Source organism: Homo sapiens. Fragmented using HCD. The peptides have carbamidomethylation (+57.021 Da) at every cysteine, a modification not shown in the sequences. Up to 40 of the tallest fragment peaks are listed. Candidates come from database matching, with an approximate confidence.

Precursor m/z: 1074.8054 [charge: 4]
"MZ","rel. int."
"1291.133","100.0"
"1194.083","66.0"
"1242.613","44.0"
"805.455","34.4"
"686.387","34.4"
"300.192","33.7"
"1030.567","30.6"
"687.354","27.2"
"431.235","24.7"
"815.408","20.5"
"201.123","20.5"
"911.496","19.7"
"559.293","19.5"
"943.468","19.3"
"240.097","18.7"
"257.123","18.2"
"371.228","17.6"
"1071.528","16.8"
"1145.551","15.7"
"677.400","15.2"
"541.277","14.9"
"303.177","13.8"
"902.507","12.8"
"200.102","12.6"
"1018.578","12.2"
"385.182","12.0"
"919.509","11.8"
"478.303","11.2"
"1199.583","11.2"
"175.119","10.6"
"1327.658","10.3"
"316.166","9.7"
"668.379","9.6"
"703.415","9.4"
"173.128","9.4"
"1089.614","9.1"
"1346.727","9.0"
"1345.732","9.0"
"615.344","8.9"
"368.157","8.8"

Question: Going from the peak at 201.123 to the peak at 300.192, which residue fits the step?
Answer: Gap 99.069: valine (V), residue mass 99.068.

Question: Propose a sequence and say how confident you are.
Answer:
1. SLVAPAFPQPPALVAQQPPPPPQQQQQQQQQQQQQQQR (almost certain, 99%)

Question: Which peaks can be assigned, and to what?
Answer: a2 = 173.128, y1 = 175.119, internal-AQ = 200.102, b2 = 201.123, internal-QQ = 257.123, b3 = 300.192, y2 = 303.177, internal-PAF = 316.166, b4 = 371.228, internal-QQQ = 385.182, y3 = 431.235, internal-PPALV = 478.303, internal-PAFPQ = 541.277, y4 = 559.293, b7-H2O = 668.379, b7 = 686.387, y5 = 687.354, y6 = 815.408, b9 = 911.496, y7 = 943.468, y8 = 1071.528, y18 2+ = 1145.551, y19 2+ = 1194.083, y9 = 1199.583, y20 2+ = 1242.613, y21 2+ = 1291.133

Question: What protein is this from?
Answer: CUGBP Elav-like family member 3 (CELF3, Q5SZQ8), residues 337 to 374.

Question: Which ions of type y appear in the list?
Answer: y1, y2, y3, y4, y5, y6, y7, y8, y9, y18, y19, y20 and y21.

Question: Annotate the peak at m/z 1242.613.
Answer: m/z 1242.613 is identified as y20 2+, representing the last 20 residues (PPPPQQQQQQQQQQQQQQQR), charge 2+.

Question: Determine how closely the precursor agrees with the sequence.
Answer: -0.5 ppm, based on a calculated m/z of 1074.8060.